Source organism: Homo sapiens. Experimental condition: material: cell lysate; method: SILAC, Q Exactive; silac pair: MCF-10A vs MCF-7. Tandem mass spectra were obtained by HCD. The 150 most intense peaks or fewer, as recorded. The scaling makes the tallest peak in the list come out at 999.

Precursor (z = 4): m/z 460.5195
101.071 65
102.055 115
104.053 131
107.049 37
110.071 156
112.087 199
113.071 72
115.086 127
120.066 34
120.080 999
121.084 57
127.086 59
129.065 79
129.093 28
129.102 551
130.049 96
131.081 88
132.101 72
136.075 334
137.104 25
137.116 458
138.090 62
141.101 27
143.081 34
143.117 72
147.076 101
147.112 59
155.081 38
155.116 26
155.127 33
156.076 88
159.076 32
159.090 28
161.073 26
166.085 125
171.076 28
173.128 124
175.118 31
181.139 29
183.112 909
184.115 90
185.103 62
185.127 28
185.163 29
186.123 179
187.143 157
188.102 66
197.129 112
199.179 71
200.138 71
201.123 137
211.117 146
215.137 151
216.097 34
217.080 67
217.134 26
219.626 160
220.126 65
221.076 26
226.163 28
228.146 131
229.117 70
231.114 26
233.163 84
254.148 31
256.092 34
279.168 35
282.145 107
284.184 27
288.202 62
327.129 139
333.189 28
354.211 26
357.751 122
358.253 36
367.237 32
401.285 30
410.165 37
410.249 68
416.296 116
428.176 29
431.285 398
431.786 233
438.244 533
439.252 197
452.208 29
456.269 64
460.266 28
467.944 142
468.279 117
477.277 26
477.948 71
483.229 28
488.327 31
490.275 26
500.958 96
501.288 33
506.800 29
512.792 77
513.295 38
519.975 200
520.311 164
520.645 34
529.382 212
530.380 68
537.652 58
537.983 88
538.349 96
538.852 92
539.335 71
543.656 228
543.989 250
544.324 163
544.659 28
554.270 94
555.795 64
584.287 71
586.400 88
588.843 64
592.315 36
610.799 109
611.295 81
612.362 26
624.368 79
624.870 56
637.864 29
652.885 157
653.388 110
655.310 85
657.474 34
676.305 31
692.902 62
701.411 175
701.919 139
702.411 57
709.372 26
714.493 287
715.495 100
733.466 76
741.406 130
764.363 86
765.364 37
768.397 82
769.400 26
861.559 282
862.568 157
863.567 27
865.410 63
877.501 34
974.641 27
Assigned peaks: 147.11 y1+ +K, 416.30 y3+ +IR, 529.38 y4+ +I, 657.47 y5+ +K, 714.49 y6+ +G, 357.75 y6++, 861.56 y7+ +F, 431.29 y7++, 974.64 y8+ +I, 538.35 y9++ +T, 624.37 y11++ +GD, 652.89 y12++ +G, 701.41 y13++ +P, 467.94 y13+++, 519.98 y14+++ +R, 543.66 y15+++ +A, 282.15 b3+ +(pyro)-QVA, 438.24 b4+ +R, 219.63 b4++, 592.32 b6+ +PG, 764.36 b8+ +GD, 865.41 b9+ +T, 129.10 y1-H2O+, 200.14 y3-NH3++, 692.90 y13-NH3++, 183.11 a2+, 254.15 a3+, 410.25 a4+, 127.09 int. PG-CO, 155.08 int. PG, 186.12 int. GK, 187.14 int. TI-CO, 197.13 int. TI-H2O, 215.14 int. TI, 217.08 int. DT, 228.15 int. AR, 327.13 int. PGGD, 333.19 int. FGK, 428.18 int. PGGDT, 101.07 Imm-Q, 112.09 Imm-R-NH3, 120.08 Imm-F, 121.08 Imm-F M+1, 184.12 a2+ M+1, 220.13 b4++ M+1, 358.25 y6++ M+1, 431.79 y7++ M+1, 439.25 b4+ M+1, 468.28 y13+++ M+1, 520.31 y14+++ M+1, 520.65 y14+++ M+2, 530.38 y4+ M+1, 538.85 y9++ M+1, 543.99 y15+++ M+1, 544.32 y15+++ M+2, 544.66 y15+++ M+3, 624.87 y11++ M+1, 653.39 y12++ M+1, 701.92 y13++ M+1, 715.50 y6+ M+1, 765.36 b8+ M+1, 862.57 y7+ M+1, 863.57 y7+ M+2
ID: (pyro)-QVARPGGDTIFGKIIRK
Conf.: very strong, 99%
PTMs: cyclisation to pyroglutamate on the N-terminus; Molecular formula: C83H139N25O22; Calculated mass: 1838.0527 Da; Intensity explained: 63%; Backbone bonds with an ion: 13 of 16; From protein: Adenosine 5'-monophosphoramidase HINT1 (HINT1, P49773); Organism: Homo sapiens; Residues whose order the peaks leave open: Q1-V2, G7-D8, I15-R16